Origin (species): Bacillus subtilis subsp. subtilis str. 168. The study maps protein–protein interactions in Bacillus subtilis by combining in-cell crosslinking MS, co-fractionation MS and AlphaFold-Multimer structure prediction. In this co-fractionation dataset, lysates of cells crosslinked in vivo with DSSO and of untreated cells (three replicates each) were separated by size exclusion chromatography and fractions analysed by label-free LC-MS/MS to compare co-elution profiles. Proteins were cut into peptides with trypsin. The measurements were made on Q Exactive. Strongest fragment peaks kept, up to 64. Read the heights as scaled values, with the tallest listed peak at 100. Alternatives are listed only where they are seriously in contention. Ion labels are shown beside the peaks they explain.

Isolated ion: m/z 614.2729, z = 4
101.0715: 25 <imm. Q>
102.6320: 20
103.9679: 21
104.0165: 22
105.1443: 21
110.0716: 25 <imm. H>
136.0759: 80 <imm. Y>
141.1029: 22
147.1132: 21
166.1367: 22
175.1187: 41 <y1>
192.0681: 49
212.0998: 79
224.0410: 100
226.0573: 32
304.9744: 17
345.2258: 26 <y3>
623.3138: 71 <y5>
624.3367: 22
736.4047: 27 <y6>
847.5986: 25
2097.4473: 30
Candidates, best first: {"YGHNEMDEPSTTQPMLYDAVR": 0.60, "something else": 0.40}
Neutral mass: 2453.062 Da